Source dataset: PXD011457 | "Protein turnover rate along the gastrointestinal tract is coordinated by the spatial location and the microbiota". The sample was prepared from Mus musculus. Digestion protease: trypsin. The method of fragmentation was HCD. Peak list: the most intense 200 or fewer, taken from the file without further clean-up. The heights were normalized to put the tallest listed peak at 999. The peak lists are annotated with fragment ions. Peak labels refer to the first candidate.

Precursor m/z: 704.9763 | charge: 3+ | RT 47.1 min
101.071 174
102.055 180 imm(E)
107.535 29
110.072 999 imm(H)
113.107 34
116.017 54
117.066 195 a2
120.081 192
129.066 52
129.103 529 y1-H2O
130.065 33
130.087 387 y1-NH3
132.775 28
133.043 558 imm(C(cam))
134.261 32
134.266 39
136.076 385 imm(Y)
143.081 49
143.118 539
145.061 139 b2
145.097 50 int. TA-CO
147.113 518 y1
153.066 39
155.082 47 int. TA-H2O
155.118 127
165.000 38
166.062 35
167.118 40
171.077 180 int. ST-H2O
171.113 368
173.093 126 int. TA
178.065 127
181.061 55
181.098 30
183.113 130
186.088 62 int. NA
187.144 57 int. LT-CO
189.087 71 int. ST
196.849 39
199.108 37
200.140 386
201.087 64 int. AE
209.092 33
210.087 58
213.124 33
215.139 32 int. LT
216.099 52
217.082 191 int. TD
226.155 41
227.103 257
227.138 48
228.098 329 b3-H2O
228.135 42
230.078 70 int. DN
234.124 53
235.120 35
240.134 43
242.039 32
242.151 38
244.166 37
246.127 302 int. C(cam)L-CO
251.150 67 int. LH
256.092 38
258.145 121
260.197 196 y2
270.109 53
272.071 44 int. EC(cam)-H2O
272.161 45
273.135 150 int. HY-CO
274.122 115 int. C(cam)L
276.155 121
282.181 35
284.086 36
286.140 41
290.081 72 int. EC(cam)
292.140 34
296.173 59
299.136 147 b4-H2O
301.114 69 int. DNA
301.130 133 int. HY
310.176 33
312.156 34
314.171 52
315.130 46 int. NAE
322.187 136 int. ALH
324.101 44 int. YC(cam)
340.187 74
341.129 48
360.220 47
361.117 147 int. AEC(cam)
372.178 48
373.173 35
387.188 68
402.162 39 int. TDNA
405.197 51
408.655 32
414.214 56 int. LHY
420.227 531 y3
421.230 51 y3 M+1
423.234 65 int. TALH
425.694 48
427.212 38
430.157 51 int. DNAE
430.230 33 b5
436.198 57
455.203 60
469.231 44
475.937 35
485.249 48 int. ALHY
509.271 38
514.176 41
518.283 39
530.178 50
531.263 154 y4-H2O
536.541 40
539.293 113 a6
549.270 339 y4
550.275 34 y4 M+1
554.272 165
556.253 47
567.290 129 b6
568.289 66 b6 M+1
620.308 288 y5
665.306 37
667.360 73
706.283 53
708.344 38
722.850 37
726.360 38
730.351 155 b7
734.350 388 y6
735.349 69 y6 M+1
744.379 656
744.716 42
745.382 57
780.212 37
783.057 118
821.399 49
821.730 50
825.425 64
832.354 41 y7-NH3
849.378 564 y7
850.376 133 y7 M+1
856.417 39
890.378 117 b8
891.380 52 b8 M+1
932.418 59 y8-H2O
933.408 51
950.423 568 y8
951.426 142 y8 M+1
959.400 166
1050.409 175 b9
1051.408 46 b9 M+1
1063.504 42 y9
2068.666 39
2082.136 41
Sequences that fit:
#1 GSTALHYC(cam)C(cam)LTDNAEC(cam)LK | near certain, 99%
Elemental formula: C86H137N25O31S3
Theoretical neutral mass: 2111.9074 Da
Mass error: -0.2 ppm
Bond coverage: 14 of 17
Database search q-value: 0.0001
Protein's organism: Mus musculus
Residues whose order the peaks leave open: G1-S2, T3-L5